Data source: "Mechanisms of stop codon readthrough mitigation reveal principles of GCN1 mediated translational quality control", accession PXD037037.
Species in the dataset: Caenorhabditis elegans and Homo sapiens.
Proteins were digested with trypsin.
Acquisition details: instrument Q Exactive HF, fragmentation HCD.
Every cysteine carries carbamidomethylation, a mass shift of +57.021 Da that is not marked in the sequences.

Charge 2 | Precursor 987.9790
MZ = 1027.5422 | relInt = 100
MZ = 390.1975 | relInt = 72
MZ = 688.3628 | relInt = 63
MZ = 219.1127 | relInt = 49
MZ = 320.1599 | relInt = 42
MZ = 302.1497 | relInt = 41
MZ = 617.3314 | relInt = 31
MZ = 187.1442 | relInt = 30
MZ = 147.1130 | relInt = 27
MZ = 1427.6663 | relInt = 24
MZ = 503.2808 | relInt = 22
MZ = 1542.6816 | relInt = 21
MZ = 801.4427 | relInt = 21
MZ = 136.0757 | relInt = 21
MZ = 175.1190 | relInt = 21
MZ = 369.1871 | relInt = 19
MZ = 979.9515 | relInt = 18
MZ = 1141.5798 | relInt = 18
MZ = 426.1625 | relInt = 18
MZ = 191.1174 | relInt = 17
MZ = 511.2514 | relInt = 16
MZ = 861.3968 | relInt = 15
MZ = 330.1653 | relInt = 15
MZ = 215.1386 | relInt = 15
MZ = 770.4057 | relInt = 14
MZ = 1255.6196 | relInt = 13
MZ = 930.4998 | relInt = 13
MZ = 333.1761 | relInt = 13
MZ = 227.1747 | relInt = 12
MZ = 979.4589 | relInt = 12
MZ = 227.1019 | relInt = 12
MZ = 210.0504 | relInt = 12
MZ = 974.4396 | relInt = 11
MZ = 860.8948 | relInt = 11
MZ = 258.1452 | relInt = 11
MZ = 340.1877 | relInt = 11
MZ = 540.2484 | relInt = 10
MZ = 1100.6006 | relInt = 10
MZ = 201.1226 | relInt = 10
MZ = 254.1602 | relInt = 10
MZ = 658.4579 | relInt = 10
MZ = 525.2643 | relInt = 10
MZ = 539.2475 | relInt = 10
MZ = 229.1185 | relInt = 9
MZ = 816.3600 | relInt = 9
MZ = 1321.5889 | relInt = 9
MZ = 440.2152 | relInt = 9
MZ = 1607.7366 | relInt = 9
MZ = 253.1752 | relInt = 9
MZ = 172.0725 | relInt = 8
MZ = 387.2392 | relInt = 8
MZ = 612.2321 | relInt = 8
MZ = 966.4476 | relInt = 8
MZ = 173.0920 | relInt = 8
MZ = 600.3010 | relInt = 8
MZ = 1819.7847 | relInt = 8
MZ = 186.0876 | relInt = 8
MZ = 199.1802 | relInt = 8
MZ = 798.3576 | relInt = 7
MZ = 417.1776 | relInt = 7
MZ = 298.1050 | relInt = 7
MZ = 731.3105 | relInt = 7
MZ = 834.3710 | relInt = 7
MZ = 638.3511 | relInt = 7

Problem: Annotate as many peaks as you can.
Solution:
| m/z | ion |
|---|---|
| 147.1130 | y(1) +K |
| 333.1761 | y(3) +GE |
| 390.1975 | y(4) +G |
| 503.2808 | y(5) +I |
| 617.3314 | y(6) +N |
| 688.3628 | y(7) +A |
| 801.4427 | y(8) +I |
| 930.4998 | y(9) +E |
| 1027.5422 | y(10) +P |
| 1141.5798 | y(11) +N |
| 1255.6196 | y(12) +N |
| 1427.6663 | y(14) +GD |
| 1542.6816 | y(15) +D |
| 219.1127 | b(2) +FA |
| 320.1599 | b(3) +T |
| 834.3710 | b(8) |
| 258.1452 | y(2)-H2O |
| 600.3010 | y(6)-NH3 |
| 302.1497 | b(3)-H2O |
| 816.3600 | b(8)-H2O |
| 191.1174 | a(2) |
| 979.4589 | precursor-NH3++ |
| 173.0920 | internal-AT |
| 186.0876 | internal-AN |
| 187.1442 | internal-TL-CO |
| 201.1226 | internal-LD-CO |
| 215.1386 | internal-TL |
| 227.1019 | internal-PE |
| 229.1185 | internal-LD |
| 330.1653 | internal-TLD |
| 340.1877 | internal-PEI |
| 525.2643 | internal-PEIAN |
| 638.3511 | internal-PEIANI |

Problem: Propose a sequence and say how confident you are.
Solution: FATLDGDNNPEIANIGGEK
ID confidence: very high

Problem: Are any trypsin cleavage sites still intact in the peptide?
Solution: Missed sites: 0.

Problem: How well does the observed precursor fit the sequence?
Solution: We calculate m/z 987.9738, so the error is +5.3 ppm.

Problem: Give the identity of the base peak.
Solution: The peak at m/z 1027.5422 comes from y(10), that is, the last 10 residues (PEIANIGGEK), charge 1+.

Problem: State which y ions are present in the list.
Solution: y1, y3, y4, y5, y6, y7, y8, y9, y10, y11, y12, y14 and y15.